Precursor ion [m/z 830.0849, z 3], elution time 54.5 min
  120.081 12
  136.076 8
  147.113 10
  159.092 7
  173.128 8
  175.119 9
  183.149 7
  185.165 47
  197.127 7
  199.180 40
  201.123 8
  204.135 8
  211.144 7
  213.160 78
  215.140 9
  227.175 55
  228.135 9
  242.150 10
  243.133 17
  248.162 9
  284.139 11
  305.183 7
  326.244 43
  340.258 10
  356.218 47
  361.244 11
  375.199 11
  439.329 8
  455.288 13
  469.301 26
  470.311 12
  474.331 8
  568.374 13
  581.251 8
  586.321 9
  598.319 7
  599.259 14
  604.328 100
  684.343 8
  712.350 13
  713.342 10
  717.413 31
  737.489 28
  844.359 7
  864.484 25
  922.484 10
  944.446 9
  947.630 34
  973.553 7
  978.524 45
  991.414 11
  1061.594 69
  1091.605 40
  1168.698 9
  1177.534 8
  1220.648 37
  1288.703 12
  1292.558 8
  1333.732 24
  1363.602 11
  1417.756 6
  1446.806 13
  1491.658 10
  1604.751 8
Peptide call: ILLFNPWLQADSVFMSNHAER
Estimated confidence: 0.99
Modifications: none
Monoisotopic mass: 2487.2369 Da
Precursor error: -1.6 ppm
Bonds covered: 12 of 20
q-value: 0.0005
Cleavage: one end was not made by the enzyme
Order not fixed by the main ion series: F4-N5, P6-W7, S12-F14, S16-H18, A19-E20
Assigned peaks: 175.119 (y1 +R) | 375.199 (y3 +AE) | 713.342 (y6 +SNH) | 844.359 (y7 +M) | 1177.534 (y10 +SVF) | 1292.558 (y11 +D) | 1363.602 (y12 +A) | 1491.658 (y13 +Q) | 1604.751 (y14 +L) | 944.446 (y16²⁺ +PW) | 227.175 (b2 +IL) | 340.258 (b3 +L) | 199.180 (a2) | 120.081 (immonium F) | 159.092 (immonium W)

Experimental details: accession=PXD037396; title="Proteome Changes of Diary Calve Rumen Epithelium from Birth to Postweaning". Species sampled: Bos taurus. The sample: strain: Holstein; material: rumen epithelium. Proteins were subjected to digestion with trypsin. Measured on Q Exactive HF (HCD).